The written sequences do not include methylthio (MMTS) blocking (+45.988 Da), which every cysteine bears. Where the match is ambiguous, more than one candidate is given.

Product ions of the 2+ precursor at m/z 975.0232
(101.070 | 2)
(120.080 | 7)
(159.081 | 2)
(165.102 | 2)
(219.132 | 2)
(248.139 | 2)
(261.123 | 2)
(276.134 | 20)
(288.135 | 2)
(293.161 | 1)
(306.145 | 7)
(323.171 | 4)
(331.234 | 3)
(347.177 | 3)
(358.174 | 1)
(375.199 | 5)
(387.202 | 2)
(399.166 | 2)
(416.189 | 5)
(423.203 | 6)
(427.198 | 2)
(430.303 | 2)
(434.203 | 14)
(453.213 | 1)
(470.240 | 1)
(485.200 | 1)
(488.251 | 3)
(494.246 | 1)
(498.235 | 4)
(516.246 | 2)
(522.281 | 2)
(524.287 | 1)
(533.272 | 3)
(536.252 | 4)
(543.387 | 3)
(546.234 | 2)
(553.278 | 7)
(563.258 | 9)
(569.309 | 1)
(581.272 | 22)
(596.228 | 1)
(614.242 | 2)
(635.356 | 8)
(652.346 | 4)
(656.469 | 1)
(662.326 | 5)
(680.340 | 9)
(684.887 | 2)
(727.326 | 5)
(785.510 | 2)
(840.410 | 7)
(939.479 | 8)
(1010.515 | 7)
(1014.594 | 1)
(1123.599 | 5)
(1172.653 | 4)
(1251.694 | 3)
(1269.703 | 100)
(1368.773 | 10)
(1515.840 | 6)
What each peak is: {"y3+ +ALK": 331.234, "y4+ +V": 430.303, "y5+ +I": 543.387, "y6+ +I": 656.469, "y7+ +E": 785.510, "y11+": 1172.653, "y12+ +P": 1269.703, "y12++": 635.356, "y13+ +V": 1368.773, "y13++": 684.887, "y14+ +F": 1515.840, "b3+ +SAF": 306.145, "b4+ +Q": 434.203, "b5+ +F": 581.272, "b6+ +V": 680.340, "y12-H2O+": 1251.694, "b3-H2O+": 288.135, "b4-H2O+": 416.189, "b5-H2O+": 563.258, "b6-H2O+": 662.326, "a5+": 553.278, "a6+": 652.346, "internal FQ-CO": 248.139, "internal FQ": 276.134, "internal FQF": 423.203, "internal PGTND": 485.200, "internal PGTNDE": 614.242, "imm Q": 101.070, "imm F": 120.080}
Best match: SAFQFVPGTNDEIIVALK
Estimated confidence: 99%
Mods: none; Theoretical neutral mass: 1948.0306 Da; Precursor error: +0.7 ppm; Bonds covered: 10 of 17; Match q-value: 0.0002; Protein match: Apyrase-2 (apy-2, G4WZX8); Location: 296-313; Observed mass: 1948.032 Da; Cleavage: one end was not made by the enzyme; Residues whose order the peaks leave open: S1-F3, G8-D11, A16-K18

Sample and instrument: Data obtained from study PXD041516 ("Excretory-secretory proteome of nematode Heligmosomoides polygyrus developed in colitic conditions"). The sample originates from Heligmosomoides polygyrus bakeri. Sample details: material: excretory-secretory products; time: L4 stage (6 days post infection). Protein cleavage by trypsin. Instrument: LTQ Orbitrap Elite.